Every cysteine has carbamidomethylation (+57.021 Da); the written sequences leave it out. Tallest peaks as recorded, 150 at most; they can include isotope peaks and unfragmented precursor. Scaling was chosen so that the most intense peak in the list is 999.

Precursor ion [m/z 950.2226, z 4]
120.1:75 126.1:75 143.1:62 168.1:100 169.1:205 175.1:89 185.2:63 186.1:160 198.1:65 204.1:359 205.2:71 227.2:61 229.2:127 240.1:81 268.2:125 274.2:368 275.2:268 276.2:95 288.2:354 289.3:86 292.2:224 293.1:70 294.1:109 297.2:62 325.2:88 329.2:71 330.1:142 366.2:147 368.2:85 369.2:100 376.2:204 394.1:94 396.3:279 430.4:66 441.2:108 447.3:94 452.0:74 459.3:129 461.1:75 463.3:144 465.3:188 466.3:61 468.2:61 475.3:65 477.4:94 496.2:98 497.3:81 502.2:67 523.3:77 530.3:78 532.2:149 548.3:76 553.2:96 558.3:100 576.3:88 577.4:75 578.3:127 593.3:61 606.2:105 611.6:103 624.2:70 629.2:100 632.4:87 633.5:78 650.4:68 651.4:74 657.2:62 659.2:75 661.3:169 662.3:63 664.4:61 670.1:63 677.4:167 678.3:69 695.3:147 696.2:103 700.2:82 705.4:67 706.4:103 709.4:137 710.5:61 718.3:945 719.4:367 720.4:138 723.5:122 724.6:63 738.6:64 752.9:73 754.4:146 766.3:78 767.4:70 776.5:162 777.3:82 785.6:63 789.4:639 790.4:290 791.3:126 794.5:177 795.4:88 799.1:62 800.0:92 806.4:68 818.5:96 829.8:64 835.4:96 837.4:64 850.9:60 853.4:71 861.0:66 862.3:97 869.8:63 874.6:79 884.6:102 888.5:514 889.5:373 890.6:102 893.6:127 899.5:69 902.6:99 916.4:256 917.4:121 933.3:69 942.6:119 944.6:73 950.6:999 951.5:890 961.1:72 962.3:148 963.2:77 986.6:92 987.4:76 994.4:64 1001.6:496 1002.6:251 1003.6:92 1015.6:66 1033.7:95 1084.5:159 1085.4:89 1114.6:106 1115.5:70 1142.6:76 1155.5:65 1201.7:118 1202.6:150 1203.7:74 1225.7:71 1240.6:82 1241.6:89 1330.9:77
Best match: VEFVTFAPAPPAQS[Phospho]PEEPVGAPAVQSILVAGEEDIR
Conf.: probable
Close rivals: VEFVTFAPAPPAQSPEEPVGAPAVQS[Phospho]ILVAGEEDIR, outside chance
The doubt is over which residue is modified.
Modifications: phosphorylation on S14 | Share of listed intensity explained: 31% | Bonds covered: 17 of 35 | Source protein: Transmembrane protein 132A (TMEM132A, Q24JP5) | Location: 963-998 | Residues whose order the peaks leave open: V1-E2, F6-A7, P8-E17, P18-A21, P22-Q25, E33-D34
Fragment ions (first sequence):
120.1 → imm F
175.1 → y(1)
229.2 → b(2)
288.2 → y(2)
376.2 → b(3)
447.3 → a(4)
475.3 → b(4)
532.2 → y(4)
576.3 → b(5)
661.3 → y(5)
662.3 → y(5)+i
705.4 → b(6)-18
718.3 → y(6)
719.4 → y(6)+i
776.5 → b(7)-18
777.3 → b(7)-18+i
789.4 → y(7)
790.4 → y(7)+i
794.5 → b(7)
795.4 → b(7)+i
799.1 → y(15)^2
888.5 → y(8)
889.5 → y(8)+i
961.1 → y(19)^2
1001.6 → y(9)
1002.6 → y(9)+i
1114.6 → y(10)
1115.5 → y(10)+i
1201.7 → y(11)

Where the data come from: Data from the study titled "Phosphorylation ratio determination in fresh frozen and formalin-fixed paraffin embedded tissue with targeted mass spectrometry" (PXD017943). The sample was taken from Homo sapiens. Conditions of this sample: material: fresh frozen brain tissue; clinical group: normal brain. Data were collected on Orbitrap Fusion Lumos. Fragment m/z values are accurate only to about 0.5.